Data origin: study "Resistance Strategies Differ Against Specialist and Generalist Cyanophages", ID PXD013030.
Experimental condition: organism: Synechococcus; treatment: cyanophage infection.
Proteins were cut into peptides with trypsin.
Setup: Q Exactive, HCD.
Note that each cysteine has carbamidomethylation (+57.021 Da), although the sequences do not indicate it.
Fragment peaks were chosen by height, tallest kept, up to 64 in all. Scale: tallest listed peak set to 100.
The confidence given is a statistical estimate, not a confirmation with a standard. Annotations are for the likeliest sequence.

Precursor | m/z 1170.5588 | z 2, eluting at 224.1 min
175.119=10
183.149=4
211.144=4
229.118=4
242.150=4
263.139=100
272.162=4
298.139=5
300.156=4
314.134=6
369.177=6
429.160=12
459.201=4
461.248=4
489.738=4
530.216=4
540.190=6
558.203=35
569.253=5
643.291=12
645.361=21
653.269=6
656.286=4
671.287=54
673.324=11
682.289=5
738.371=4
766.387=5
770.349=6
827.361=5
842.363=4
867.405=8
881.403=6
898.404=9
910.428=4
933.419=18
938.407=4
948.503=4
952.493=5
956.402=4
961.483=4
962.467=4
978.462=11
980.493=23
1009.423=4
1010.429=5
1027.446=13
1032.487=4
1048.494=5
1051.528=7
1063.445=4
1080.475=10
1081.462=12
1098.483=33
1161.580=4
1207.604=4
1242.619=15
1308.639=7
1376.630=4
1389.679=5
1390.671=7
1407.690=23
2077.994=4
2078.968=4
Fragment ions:
m/z 263.139: y2 +PF
m/z 933.419: y8
m/z 1032.487: y9 +V
m/z 1242.619: y11 +PL
m/z 298.139: b3 +AEP
m/z 569.253: b6 +EAA
m/z 656.286: b7 +S
m/z 842.363: b8 +W
m/z 956.402: b9 +N
m/z 1027.446: b10 +A
m/z 1098.483: b11 +A
m/z 1407.690: b14 +PLV
m/z 938.407: b9-H2O
m/z 1010.429: b10-NH3
m/z 1080.475: b11-H2O
m/z 1081.462: b11-NH3
m/z 1389.679: b14-H2O
m/z 1390.671: b14-NH3
m/z 183.149: PL-CO internal
m/z 211.144: PL internal
m/z 314.134: PDT internal
m/z 369.177: PEAA internal
m/z 429.160: PDTD internal
m/z 459.201: ASWN internal
m/z 558.203: PDTDE internal
m/z 671.287: PDTDEI internal
Proposed sequence: AEPEAASWNAAPLVPDTDEIPF (90%)
Mods: none; Formula: C106H154N24O36; Precursor error: +3.1 ppm; Intensity explained: 62%; Bond coverage: 10 of 21; Order taken from the database: A1-P3, E4-A6, P12-L13, P15-I20, P21-F22